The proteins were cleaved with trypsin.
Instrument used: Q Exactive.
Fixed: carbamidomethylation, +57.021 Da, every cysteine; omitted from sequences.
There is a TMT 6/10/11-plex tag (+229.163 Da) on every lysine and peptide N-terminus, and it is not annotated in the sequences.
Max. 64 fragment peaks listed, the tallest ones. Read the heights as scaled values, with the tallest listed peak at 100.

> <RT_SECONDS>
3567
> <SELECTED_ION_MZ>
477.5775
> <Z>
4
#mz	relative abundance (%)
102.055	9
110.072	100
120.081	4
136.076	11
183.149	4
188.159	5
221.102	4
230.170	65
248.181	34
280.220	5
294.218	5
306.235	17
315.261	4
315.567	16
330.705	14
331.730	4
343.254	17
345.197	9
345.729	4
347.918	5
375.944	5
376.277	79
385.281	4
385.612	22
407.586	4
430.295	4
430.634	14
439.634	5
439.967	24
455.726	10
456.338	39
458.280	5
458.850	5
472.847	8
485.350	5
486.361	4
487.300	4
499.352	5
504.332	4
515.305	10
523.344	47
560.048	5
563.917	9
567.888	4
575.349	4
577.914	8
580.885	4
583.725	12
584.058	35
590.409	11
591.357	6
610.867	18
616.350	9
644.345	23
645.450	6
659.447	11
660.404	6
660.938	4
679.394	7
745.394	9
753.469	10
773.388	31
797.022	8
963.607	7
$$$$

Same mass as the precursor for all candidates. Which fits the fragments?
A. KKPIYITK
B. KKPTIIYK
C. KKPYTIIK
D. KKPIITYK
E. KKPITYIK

Choose A, KKPIYITK.

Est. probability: 0.98
Peak annotations: 136.076 = immonium Y | 230.170 = tag ion | 294.218 = b1++ | 315.567 = b2+++ | 347.918 = b3+++ | 376.277 = y1 | 385.612 = b4+++ | 439.967 = b5+++ | 472.847 = b2++ | 577.914 = b4++ | 590.409 = y3 | 659.447 = b5++ | 660.938 = y7++ | 753.469 = y4 | 963.607 = y6
Looks chimeric with: DLGEEHFK (3+, m/z 478.27): 458.280 = b2 | 515.305 = b3 | 523.344 = y2 | 644.345 = b4 | 660.404 = y3 | 773.388 = b5